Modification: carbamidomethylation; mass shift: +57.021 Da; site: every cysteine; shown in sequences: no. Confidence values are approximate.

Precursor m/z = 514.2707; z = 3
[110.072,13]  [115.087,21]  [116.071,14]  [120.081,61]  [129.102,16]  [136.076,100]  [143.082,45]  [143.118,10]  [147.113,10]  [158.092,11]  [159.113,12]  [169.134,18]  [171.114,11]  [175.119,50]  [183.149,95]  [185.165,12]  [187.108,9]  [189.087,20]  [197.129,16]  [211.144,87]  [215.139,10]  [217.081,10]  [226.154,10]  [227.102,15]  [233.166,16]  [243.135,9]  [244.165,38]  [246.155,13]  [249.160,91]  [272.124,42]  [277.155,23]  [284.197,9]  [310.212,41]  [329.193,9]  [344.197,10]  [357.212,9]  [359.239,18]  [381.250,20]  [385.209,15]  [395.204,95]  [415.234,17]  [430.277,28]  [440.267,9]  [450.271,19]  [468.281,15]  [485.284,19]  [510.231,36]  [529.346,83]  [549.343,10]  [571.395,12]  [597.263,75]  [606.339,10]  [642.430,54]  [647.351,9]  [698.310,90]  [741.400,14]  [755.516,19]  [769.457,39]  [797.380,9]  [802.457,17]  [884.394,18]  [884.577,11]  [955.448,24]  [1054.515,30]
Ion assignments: imm. Y at 136.076 | y1-NH3 at 158.092 | y1 at 175.119 | a2 at 249.160 | b2 at 277.155 | internal-IVA at 284.197 | internal-PIV at 310.212 | internal-VASV at 357.212 | internal-PIVA at 381.250 | y3 at 395.204 | internal-PIVAS at 468.281 | y4 at 510.231 | y5 at 597.263 | y6 at 698.310 | y7 at 797.380 | y9 at 955.448 | y10 at 1054.515
Hits:
* LYPIVASVTSDGYR [99%]
Mass error: -2.0 ppm | Explained intensity: 40% | Backbone bonds with an ion: 9 of 13 | Residues whose order the peaks leave open: L1-Y2, P3-I4, A6-S7, G12-Y13
Likely interfering peptide: AAEILVALAR, 2+, precursor 513.82. Ions: b2 at 143.082 | y2 at 246.155 | b3 at 272.124 | y3 at 359.239 | b4 at 385.209 | y4 at 430.277 | y5 at 529.346 | y6 at 642.430 | y7 at 755.516

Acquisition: This sample is of Frankia alni ACN14a origin. Conditions of this sample: strain: ACN14a. Proteins were cut into peptides with trypsin. Spectrometer: Q Exactive.